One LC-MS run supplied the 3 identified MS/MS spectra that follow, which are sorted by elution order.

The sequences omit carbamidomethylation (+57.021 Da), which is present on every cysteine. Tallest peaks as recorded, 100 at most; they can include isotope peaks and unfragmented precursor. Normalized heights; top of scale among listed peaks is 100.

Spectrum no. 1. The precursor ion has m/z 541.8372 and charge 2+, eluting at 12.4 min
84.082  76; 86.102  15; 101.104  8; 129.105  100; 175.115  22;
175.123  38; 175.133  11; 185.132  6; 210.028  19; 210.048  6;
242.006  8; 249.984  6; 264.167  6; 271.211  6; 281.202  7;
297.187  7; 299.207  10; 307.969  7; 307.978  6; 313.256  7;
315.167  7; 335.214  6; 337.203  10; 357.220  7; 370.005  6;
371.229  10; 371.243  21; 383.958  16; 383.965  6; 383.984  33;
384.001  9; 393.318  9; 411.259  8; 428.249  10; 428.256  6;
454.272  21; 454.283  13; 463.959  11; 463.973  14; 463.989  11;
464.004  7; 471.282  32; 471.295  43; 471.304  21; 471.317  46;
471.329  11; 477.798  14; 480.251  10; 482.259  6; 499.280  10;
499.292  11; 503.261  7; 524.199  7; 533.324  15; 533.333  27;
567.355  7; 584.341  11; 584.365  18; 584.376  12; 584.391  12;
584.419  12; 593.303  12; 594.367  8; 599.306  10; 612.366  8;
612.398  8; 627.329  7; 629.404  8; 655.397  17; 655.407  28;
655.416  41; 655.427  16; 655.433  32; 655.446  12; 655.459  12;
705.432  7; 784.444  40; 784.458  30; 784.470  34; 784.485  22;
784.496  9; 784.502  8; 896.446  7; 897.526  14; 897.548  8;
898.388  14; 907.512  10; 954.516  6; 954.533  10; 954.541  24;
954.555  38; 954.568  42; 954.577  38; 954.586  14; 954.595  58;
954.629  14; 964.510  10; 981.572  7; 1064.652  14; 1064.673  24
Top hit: KGLEAIPAKR - 99%
Share of listed intensity explained: 23%
Cleavages seen: 6 of 9
Precursor neutral mass: 1081.660 Da
Fragment ions: imm K-17 = 84.082; a3 = 271.211; b3-18 = 281.202; b3 = 299.207; y3-17 = 357.220; b4 = 428.249; y4-17 = 454.272; a5 = 471.295; y4 = 471.304; y9^2+ = 477.798; b5-17 = 482.259; b5 = 499.292; precursor-17^2+ = 533.324; y5-17 = 567.355; a6 = 584.376; y5 = 584.391; b6-18 = 594.367; b6 = 612.366; y6 = 655.427; y7 = 784.470; y8 = 897.548; y9 = 954.577

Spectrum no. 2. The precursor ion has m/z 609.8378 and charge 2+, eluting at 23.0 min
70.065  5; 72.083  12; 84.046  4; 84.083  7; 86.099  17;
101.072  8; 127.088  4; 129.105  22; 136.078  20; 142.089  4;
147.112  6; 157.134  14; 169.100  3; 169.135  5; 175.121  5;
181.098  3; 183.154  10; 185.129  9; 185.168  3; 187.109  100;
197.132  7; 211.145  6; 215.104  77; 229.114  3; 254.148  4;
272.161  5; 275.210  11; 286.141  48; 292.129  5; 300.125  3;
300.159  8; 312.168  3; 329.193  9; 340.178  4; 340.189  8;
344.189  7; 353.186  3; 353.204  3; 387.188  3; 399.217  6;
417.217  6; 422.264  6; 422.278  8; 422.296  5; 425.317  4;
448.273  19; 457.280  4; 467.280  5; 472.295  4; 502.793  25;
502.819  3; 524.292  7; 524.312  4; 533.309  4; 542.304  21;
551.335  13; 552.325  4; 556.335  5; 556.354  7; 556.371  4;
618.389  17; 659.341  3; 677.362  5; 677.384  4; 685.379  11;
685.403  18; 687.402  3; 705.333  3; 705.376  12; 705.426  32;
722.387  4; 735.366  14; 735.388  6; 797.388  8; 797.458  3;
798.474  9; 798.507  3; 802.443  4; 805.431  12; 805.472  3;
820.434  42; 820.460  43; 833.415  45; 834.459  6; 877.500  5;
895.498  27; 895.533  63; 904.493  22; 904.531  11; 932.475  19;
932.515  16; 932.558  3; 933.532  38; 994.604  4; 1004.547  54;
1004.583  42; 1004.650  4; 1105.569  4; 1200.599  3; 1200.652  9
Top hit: DVALDSPVFKK - 99%
Share of listed intensity explained: 40%
Cleavages seen: 9 of 10
Precursor neutral mass: 1217.661 Da
Fragment ions: imm P = 70.065; imm V = 72.083; imm L/I = 86.099; y1 = 147.112; a2 = 187.109; b2 = 215.104; y2 = 275.210; b3 = 286.141; int(ALD) = 300.159; int(ALDS) = 387.188; b4 = 399.217; y3 = 422.278; y8^2+ = 467.280; int(PVFK) = 472.295; y9^2+ = 502.793; y10^2+ = 552.325; y5 = 618.389; y6 = 705.426; y7-18 = 802.443; y7 = 820.460; y8 = 933.532; y9 = 1004.583
Likely also present: RVGGATYQVPIEVKPGR, 3+, precursor 609.68. Ions: y1 = 175.121; y3 = 329.193; b6 = 542.304; y5 = 556.354; y6 = 685.403; y8 = 895.533; y9 = 994.604

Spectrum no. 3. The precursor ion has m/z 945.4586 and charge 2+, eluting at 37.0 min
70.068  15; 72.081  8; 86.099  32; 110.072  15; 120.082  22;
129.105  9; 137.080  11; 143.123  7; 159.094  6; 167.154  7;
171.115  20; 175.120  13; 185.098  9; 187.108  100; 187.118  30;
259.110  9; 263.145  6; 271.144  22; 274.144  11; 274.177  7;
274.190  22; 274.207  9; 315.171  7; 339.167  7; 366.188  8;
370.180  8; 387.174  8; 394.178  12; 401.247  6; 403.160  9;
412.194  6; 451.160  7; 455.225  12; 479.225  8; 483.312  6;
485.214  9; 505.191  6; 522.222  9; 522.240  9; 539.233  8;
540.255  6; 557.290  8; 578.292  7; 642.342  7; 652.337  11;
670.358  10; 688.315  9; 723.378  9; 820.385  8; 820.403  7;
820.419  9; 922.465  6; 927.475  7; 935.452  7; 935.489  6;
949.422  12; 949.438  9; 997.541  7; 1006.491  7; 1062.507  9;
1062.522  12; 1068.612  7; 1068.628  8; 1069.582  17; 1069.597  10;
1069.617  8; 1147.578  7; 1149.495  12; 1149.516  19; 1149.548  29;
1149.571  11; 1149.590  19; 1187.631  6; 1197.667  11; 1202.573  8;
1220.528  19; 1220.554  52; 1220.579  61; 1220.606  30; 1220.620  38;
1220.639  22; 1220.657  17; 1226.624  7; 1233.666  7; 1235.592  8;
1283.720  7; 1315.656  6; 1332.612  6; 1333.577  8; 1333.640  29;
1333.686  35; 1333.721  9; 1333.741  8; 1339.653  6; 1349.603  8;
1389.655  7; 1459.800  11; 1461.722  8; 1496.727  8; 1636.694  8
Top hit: GLGSNQIASLEREFGGSPA - 90%
Share of listed intensity explained: 32%
Cleavages seen: 11 of 18
Precursor neutral mass: 1888.903 Da
Fragment ions: imm P = 70.068; imm L/I = 86.099; imm F = 120.082; b2 = 171.115; y2 = 187.108; y3 = 274.144; b4 = 315.171; y5-18 = 370.180; b7-18 = 652.337; b7 = 670.358; b8-18 = 723.378; y8 = 820.403; y9 = 949.438; y10 = 1062.522; y11 = 1149.548; y12-18 = 1202.573; y12 = 1220.579; y13-18 = 1315.656; y13 = 1333.686; y14 = 1461.722

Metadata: Species sampled: Streptomyces globisporus. Mycelium sonicated in ammonium bicarbonate, TCA/acetone precipitation, DTT reduction, iodoacetamide alkylation, trypsin/LysC digestion; microflow C18 LC (90 min gradient) on a TripleTOF 5600, positive ESI, data-dependent acquisition. Conditions of this sample: material: mycelium; setting: rhizosphere isolate of wild medicinal plants; medium: ISP-4 broth; time: 3 days growth; extract: intracellular proteins, tryptic digest. Protease used: trypsin. Acquisition instrument: TripleTOF 5600.